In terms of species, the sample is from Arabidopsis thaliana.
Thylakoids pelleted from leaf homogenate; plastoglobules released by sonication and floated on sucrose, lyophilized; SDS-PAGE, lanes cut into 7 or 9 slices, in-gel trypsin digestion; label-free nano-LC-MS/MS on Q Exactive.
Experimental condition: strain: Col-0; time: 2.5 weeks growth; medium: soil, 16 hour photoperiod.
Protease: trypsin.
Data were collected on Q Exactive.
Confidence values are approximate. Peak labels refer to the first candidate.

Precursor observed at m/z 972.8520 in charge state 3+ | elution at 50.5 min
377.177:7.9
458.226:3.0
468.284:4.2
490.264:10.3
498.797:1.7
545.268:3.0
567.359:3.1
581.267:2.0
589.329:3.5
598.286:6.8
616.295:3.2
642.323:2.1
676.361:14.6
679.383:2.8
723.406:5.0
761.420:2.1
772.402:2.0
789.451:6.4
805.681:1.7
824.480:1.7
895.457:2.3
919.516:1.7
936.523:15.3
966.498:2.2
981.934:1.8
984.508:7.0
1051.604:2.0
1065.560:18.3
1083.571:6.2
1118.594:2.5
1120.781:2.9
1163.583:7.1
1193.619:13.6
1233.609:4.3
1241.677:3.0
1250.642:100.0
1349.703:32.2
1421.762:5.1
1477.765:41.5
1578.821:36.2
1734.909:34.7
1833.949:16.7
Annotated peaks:
- 377.177: y3
- 490.264: y4
- 589.329: y5
- 676.361: y6
- 789.451: y7
- 936.523: y8
- 1065.560: y9
- 1193.619: y10
- 1250.642: y11
- 1349.703: y12
- 1477.765: y14
- 1578.821: y15
- 1734.909: y17
- 1833.949: y18
- 458.226: b4
- 616.295: b6
- 984.508: b10
- 1083.571: b11
- 1233.609: y11-NH3
- 598.286: b6-H2O
- 895.457: b9-H2O
- 966.498: b10-H2O
- 1421.762: b15-H2O
- 468.284: int PSLAV
Peptide matches: {"SLQESAPSLAVVGVTGAVGQEFLSVLSDR": 0.99}
Modified residues: none | Molecular formula: C127H210N34O44 | Calculated mass: 2915.5240 Da | Precursor error: +3.5 ppm | Explained intensity: 89% | Backbone bonds with an ion: 17 of 28 | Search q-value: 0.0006 | Precursor neutral mass: 2915.534 Da | Order not shown by the fragments: S1-E4, S5-A6, P7-A10, G13-V14, G16-A17, S27-R29